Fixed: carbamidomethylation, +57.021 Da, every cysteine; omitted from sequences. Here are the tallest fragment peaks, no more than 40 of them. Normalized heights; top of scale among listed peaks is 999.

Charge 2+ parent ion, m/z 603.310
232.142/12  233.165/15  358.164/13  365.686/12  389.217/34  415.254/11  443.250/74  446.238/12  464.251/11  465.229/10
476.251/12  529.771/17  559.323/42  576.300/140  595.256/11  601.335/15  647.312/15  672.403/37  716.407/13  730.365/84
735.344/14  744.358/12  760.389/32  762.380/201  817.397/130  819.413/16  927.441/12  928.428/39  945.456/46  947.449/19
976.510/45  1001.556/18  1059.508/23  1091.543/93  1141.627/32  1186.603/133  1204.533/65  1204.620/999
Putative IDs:
  FIQSPEDLEK [probable]
Elemental formula: C54H84N12O19; Calculated mass: 1204.5976 Da; Explained intensity: 17%; Cleavages seen: 5 of 9
Explained peaks: 817.397 = y7; 730.365 = y6; 945.456 = y8; 928.428 = y8-NH3; 389.217 = b3; 1059.508 = b9; 529.771 = y9^2; 233.165 = a2; 927.441 = y8-H2O; 365.686 = y6^2; 476.251 = b4

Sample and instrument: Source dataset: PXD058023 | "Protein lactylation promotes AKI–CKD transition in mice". The sample is from Mus musculus. Experimental condition: material: kidney. Enzyme used for proteolysis: trypsin. The instrument in this experiment was timsTOF Pro. Note that fragments of known charge are reported as if singly charged.